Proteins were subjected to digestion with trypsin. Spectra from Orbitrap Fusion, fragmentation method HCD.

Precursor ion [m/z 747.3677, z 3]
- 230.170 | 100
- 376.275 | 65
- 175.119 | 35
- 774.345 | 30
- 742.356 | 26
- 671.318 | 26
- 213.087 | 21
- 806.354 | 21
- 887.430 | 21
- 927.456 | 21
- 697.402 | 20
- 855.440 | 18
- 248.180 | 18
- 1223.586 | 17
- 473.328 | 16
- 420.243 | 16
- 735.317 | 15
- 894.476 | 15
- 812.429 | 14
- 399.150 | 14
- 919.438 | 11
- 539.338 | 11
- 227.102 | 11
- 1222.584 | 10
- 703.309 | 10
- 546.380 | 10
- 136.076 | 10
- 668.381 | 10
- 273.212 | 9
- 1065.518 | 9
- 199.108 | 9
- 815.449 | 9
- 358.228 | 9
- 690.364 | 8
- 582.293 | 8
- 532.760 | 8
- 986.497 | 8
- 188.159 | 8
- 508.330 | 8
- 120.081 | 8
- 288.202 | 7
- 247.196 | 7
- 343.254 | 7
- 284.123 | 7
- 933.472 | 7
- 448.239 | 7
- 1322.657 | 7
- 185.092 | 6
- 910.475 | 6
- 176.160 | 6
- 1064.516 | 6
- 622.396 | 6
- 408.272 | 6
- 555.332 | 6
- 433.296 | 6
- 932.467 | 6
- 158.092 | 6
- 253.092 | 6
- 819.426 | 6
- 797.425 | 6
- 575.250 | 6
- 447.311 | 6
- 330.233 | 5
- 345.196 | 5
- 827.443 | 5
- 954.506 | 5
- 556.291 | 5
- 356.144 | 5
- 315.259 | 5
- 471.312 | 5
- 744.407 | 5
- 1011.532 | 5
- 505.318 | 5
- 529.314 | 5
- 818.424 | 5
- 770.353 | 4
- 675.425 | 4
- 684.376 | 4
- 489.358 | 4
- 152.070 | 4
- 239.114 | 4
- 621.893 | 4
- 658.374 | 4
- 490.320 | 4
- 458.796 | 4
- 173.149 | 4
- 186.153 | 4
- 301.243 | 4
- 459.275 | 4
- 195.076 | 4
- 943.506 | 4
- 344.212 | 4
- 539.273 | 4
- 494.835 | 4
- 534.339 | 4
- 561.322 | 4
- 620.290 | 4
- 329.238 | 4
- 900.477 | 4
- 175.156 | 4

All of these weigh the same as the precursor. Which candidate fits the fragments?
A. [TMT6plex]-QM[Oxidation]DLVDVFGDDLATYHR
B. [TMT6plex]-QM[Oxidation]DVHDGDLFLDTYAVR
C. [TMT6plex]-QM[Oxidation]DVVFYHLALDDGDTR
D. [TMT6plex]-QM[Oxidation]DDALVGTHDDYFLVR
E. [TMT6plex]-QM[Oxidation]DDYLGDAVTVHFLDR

D
Looking at matched b and y ions, we get 3 for A, 3 for B, 4 for C, 13 for D and 5 for E.

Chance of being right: 99%
Fragment annotation:
120.081,imm(F)
136.076,imm(Y)
158.092,y1-17
175.119,y1
230.170,cleaved tag
330.233,a1
358.228,b1
532.760,y8^2+
534.339,y4
556.291,b3-64
620.290,b3
671.318,b4-64
697.402,y5
735.317,b4
742.356,b5-64
806.354,b5
812.429,y6
855.440,b6-64
919.438,b6
927.456,y7
954.506,b7-64
1011.532,b8-64
1064.516,y8
1222.584,y10